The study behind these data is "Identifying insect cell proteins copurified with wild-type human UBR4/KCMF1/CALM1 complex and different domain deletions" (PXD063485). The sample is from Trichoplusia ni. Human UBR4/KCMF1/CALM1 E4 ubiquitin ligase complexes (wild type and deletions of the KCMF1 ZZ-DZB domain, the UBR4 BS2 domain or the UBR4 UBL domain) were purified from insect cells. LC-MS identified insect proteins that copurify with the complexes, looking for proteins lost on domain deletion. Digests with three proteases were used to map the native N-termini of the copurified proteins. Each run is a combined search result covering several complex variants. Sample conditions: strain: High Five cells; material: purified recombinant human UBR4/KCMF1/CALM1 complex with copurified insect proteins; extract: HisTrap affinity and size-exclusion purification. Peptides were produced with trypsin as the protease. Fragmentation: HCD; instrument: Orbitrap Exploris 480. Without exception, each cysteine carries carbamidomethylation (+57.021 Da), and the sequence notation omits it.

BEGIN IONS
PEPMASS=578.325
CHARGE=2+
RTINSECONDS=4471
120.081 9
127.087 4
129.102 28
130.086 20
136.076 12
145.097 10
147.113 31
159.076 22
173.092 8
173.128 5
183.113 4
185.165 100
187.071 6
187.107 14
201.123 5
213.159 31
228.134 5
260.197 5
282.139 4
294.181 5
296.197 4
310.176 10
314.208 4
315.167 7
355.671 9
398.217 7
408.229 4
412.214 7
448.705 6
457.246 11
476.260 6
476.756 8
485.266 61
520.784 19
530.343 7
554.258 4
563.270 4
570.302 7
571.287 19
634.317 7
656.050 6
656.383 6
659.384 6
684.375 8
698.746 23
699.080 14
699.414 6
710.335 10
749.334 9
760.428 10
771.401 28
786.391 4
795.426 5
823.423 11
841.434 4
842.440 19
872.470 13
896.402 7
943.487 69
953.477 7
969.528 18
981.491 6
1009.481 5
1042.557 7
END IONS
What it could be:
- LVTASLNFYK, 0.99
Formula: C55H86N12O15
Share of listed intensity explained: 57%
Bonds covered: 9 of 9
From protein: Triple functional domain protein isoform X1 (LOC113504138, A0A7E5WN24)
Location: 978-987
Precursor neutral mass: 1154.635 Da
Order taken from the database: none
Annotated peaks: 185.165 a2; 943.487 y8; 147.113 y1; 213.159 b2; 129.102 y1-H2O; 771.401 y6; 159.076 AS internal; 130.086 y1-NH3; 842.440 y7; 571.287 y4; 136.076 immonium Y; 457.246 y3; 145.097 TA-CO internal; 310.176 y2; 120.081 immonium F; 684.375 y5; 173.092 TA internal; 315.167 SLN internal; 1042.557 y9; 228.134 LN internal; 201.123 VT internal; 173.128 VT-CO internal; 314.208 b3; 296.197 b3-H2O; 183.113 VT-H2O internal; 554.258 y4-NH3